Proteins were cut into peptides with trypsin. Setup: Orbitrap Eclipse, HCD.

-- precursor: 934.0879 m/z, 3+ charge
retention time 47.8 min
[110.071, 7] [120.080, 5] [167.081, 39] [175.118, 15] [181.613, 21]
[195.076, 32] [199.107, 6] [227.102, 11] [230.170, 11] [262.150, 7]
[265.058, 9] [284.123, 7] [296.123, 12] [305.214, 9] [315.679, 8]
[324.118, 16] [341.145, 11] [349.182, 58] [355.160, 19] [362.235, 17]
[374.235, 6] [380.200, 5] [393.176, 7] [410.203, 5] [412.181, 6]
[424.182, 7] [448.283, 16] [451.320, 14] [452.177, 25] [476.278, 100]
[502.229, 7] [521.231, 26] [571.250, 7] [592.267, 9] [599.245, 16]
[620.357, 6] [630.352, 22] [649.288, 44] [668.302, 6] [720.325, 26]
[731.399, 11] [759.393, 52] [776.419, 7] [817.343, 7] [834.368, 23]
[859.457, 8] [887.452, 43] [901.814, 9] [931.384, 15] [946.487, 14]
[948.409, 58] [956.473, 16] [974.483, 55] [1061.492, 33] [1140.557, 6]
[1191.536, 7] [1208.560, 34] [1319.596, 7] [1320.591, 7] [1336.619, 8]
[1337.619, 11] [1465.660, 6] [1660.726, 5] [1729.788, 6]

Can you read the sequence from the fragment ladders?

For precursor m/z 934.0879 and charge 3+: neutral mass 2799.242 Da.

y ladder as read from the C-terminus, with water plus a proton (19.018) as the base:
y1 175.118: +156.100 = R
y2 262.150: +87.032 = S
y3 349.182: +87.032 = S
y5 521.231: +172.049 = a gap (could be D + G, in either order)
y6 592.267: +71.036 = A
y7 649.288: +57.021 = G
y8 720.325: +71.037 = A
y9 834.368: +114.043 = N
y10 948.409: +114.041 = N
y11 1061.492: +113.083 = L/I
y12 1208.560: +147.068 = F
y13 1336.619: +128.059 = Q
y14 1465.660: +129.041 = E
From the final y ion to the full peptide (MH+): 1334.59 = a gap, not read here

In the b series, reading runs from the N-terminus and begins at a proton (1.007):
b1 362.235: +361.228 = G with the terminal +304.21
b2 476.278: +114.043 = N
b4 630.352: +154.074 = a gap (could be G + P, in either order)
b5 759.393: +129.041 = E
b6 887.452: +128.059 = Q
b7 974.483: +87.031 = S

The complement of y 1465.660 lies 361.11 from b 974.483: a gap, not read here

Sequence with mass gaps: [TMTpro]-GN[154.074]EQS[361.11]EQFLNNAGA[172.049]SSR. Mass does not tell L from I, so L stands for either.

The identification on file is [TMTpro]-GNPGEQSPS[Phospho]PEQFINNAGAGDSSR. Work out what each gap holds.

PG accounts for the 154.074 gap (calc. 154.074).
PS[Phospho]P accounts for the 361.11 gap (calc. 361.104).
GD accounts for the 172.049 gap (calc. 172.048).
The whole peptide comes to 2799.242 Da, against 2799.242 measured.

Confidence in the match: 0.95
Peak identities: 120.080 [imm(F)], 175.118 [y1], 199.107 [int(PE-CO)], 227.102 [int(PE)], 262.150 [y2], 265.058 [int(PS[Phospho])], 284.123 [int(PGE)], 305.214 [intact tag], 349.182 [y3], 355.160 [int(PEQ)], 362.235 [b1], 412.181 [int(PGEQ)], 448.283 [a2], 476.278 [b2], 502.229 [int(PEQF)], 521.231 [y5], 592.267 [y6], 630.352 [b4], 649.288 [y7], 720.325 [y8], 731.399 [a5], 759.393 [b5], 817.343 [y9-NH3], 834.368 [y9], 859.457 [a6], 887.452 [b6], 931.384 [y10-NH3], 946.487 [a7], 948.409 [y10], 956.473 [b7-H2O], 974.483 [b7], 1061.492 [y11], 1140.557 [b9-H3PO4], 1191.536 [y12-NH3], 1208.560 [y12], 1319.596 [y13-NH3], 1320.591 [y13-NH3 M+1], 1336.619 [y13], 1337.619 [y13 M+1], 1465.660 [y14]